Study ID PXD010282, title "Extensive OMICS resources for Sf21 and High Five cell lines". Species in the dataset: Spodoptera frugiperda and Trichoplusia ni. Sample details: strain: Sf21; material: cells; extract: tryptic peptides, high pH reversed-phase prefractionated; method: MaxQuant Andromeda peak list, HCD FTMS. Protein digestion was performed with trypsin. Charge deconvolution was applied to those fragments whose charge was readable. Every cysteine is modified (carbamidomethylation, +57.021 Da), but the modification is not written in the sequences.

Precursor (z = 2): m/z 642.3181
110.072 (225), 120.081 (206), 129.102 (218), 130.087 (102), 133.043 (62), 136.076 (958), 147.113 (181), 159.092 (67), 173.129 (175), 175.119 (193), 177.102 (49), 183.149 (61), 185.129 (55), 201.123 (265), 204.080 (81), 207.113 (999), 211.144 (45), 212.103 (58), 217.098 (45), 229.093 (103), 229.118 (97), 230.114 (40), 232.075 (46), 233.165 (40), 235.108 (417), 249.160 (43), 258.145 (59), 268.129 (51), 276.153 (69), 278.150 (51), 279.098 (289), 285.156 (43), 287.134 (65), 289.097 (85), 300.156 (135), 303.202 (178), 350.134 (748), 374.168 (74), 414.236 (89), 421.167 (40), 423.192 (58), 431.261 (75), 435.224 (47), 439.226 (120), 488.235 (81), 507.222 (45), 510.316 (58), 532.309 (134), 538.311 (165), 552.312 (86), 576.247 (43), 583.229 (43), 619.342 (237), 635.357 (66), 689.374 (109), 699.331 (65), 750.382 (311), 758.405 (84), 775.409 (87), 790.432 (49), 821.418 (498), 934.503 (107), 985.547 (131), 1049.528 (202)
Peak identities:
  147.113 y1
  303.202 y3
  431.261 y4
  532.309 y5
  619.342 y6
  750.382 y7
  821.418 y8
  934.503 y9
  1049.528 y10
  235.108 b2
  350.134 b3
  129.102 y1-H2O
  130.087 y1-NH3
  414.236 y4-NH3
  217.098 b2-H2O
  207.113 a2
  185.129 IA internal
  201.123 DI-CO internal
  212.103 TQ-H2O internal
  229.118 DI internal
  230.114 TQ internal
  279.098 YD internal
  285.156 QGV internal
  287.134 TQG internal
  300.156 DIA internal
  374.168 STQG internal
  136.076 Y immonium
Proposed peptide: AYDIAMSTQGVK (prob. 0.99)
Modifications: none | Elemental formula: C55H90N14O19S | Theoretical neutral mass: 1282.6227 Da | Bond coverage: 9 of 11 | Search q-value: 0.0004 | Precursor neutral mass: 1282.622 Da